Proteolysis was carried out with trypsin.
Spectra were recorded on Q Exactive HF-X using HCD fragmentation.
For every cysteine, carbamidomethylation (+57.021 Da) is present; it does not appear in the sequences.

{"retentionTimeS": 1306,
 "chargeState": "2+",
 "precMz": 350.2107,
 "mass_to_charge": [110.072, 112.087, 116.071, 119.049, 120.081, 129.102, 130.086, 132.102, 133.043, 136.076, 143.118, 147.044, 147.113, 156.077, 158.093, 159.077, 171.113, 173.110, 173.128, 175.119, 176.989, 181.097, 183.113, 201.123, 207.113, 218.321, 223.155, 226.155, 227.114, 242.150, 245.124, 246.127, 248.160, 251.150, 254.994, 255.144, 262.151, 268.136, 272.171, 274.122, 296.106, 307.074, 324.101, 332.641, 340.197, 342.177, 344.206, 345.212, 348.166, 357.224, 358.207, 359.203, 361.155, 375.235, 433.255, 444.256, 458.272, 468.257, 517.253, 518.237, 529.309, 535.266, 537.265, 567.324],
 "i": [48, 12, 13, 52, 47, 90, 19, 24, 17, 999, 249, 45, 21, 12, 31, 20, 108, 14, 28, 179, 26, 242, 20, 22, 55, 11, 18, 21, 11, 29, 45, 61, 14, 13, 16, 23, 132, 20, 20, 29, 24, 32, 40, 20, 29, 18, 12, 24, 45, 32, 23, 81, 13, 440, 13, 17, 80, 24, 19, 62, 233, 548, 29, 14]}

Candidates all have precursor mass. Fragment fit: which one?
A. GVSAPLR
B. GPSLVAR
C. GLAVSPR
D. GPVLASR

C: GLAVSPR. Per candidate, the matched b and y ions number 2 for A, 1 for B, 7 for C and 2 for D.

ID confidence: 95%
Matched peaks: {"R-NH3 immonium": 112.087, "a2": 143.118, "y1-NH3": 158.093, "b2": 171.113, "y1": 175.119, "b3": 242.150, "y2-NH3": 255.144, "y2": 272.171, "y3-NH3": 342.177, "y3": 359.203, "y4": 458.272, "y5": 529.309}